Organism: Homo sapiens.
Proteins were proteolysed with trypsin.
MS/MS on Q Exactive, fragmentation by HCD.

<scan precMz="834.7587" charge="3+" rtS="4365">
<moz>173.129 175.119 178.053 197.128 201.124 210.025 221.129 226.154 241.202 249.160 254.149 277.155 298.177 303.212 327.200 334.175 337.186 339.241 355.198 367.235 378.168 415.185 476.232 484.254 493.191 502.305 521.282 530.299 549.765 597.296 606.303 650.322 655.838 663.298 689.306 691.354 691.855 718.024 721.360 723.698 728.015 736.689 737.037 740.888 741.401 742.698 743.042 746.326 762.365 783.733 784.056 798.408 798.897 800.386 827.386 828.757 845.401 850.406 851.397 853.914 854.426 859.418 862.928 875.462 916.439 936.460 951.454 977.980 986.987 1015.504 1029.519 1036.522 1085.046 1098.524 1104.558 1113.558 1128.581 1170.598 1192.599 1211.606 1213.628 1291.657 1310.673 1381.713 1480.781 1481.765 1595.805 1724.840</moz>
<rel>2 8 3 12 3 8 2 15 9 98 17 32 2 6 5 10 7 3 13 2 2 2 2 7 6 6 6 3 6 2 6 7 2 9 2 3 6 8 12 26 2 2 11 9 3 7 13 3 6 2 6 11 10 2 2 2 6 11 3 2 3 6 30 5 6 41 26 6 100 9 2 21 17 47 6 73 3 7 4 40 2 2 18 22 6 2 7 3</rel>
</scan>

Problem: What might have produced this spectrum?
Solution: YLGPVTFEDVAVLFTEAEW[Dioxidation]KR
Certainty: fairly confident

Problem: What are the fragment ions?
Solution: 173.13 [VT-CO internal]; 175.12 [y1]; 197.13 [PV internal]; 201.12 [VT internal]; 249.16 [a2]; 254.15 [GPV internal]; 277.16 [b2]; 298.18 [PVT internal]; 303.21 [y2]; 334.18 [b3]; 355.20 [GPVT internal]; 367.24 [LGPV internal]; 378.17 [TFE internal]; 415.19 [EDVA internal]; 476.23 [y7 2+]; 493.19 [TFED internal]; 502.31 [a5]; 521.28 [y3]; 530.30 [b5]; 549.77 [y8 2+]; 597.30 [y9-H2O 2+]; 606.30 [y9 2+]; 650.32 [y4]; 655.84 [y10 2+]; 691.35 [y11 2+]; 721.36 [y5]; 723.70 [y18 3+]; 740.89 [y12 2+]; 798.41 [y13 2+]; 828.76 [prec-H2O 3+]; 850.41 [y6]; 853.91 [y14-H2O 2+]; 862.93 [y14 2+]; 936.46 [y15 2+]; 951.45 [y7]; 977.98 [y16-H2O 2+]; 986.99 [y16 2+]; 1036.52 [y17 2+]; 1085.05 [y18 2+]; 1098.52 [y8]; 1104.56 [y19-H2O 2+]; 1113.56 [y19 2+]; 1192.60 [b11]; 1211.61 [y9]; 1291.66 [b12]; 1310.67 [y10]; 1381.71 [y11]; 1480.78 [y12]; 1595.81 [y13]; 1724.84 [y14]